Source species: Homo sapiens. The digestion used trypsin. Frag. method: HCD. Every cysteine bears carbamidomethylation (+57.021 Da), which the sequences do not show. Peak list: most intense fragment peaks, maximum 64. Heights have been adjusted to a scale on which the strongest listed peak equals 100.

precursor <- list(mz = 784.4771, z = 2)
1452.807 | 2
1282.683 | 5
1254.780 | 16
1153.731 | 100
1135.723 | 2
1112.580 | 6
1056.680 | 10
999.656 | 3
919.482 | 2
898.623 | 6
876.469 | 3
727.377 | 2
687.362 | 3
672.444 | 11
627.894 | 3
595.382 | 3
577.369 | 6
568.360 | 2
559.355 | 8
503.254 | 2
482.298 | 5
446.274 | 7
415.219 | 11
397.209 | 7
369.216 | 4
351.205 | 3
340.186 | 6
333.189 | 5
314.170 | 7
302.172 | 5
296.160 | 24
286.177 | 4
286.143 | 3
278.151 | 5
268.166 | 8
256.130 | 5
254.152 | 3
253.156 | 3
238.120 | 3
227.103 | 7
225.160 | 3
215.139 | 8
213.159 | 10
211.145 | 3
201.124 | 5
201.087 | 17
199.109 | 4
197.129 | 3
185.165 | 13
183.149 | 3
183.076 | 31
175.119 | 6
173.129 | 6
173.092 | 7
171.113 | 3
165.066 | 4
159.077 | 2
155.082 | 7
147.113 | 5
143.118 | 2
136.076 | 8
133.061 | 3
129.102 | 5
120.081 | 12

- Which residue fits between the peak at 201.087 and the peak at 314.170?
  The gap amounts to 113.083; the matching residue is leucine or isoleucine (L/I) at residue mass 113.084.

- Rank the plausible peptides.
  [+42.0106]-ASITPGTILIILTGR (99%)

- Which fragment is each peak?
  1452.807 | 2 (n/a)
1282.683 | 5 (n/a)
1254.780 | 16 (y12)
1153.731 | 100 (y11)
1135.723 | 2 (y11-H2O)
1112.580 | 6 (n/a)
1056.680 | 10 (y10)
999.656 | 3 (y9)
919.482 | 2 (n/a)
898.623 | 6 (n/a)
876.469 | 3 (n/a)
727.377 | 2 (n/a)
687.362 | 3 (n/a)
672.444 | 11 (y6)
627.894 | 3 (y12^2+)
595.382 | 3 (internal PGTILI)
577.369 | 6 (y11^2+)
568.360 | 2 (y11-H2O^2+)
559.355 | 8 (y5)
503.254 | 2 (n/a)
482.298 | 5 (internal PGTIL)
446.274 | 7 (y4)
415.219 | 11 (b4)
397.209 | 7 (b4-H2O)
369.216 | 4 (internal ITPG)
351.205 | 3 (n/a)
340.186 | 6 (n/a)
333.189 | 5 (y3)
314.170 | 7 (b3)
302.172 | 5 (internal SIT)
296.160 | 24 (b3-H2O)
286.177 | 4 (a3)
286.143 | 3 (n/a)
278.151 | 5 (n/a)
268.166 | 8 (n/a)
256.130 | 5 (internal TPG)
254.152 | 3 (n/a)
253.156 | 3 (n/a)
238.120 | 3 (internal TPG-H2O)
227.103 | 7 (n/a)
225.160 | 3 (n/a)
215.139 | 8 (internal IT)
213.159 | 10 (n/a)
211.145 | 3 (n/a)
201.124 | 5 (internal SI)
201.087 | 17 (b2)
199.109 | 4 (internal TP)
197.129 | 3 (internal IT-H2O)
185.165 | 13 (n/a)
183.149 | 3 (n/a)
183.076 | 31 (b2-H2O)
175.119 | 6 (y1)
173.129 | 6 (internal SI-CO)
173.092 | 7 (a2)
171.113 | 3 (internal TP-CO)
165.066 | 4 (n/a)
159.077 | 2 (internal GT)
155.082 | 7 (internal PG)
147.113 | 5 (n/a)
143.118 | 2 (n/a)
136.076 | 8 (n/a)
133.061 | 3 (n/a)
129.102 | 5 (n/a)
120.081 | 12 (n/a)

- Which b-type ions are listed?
  b2, b3 and b4.

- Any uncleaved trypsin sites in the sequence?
  It has none.

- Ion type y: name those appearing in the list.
  y1, y3, y4, y5, y6, y9, y10, y11 and y12.

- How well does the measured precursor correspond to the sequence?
  Using the theoretical m/z of 784.4745, one obtains an error of +3.3 ppm.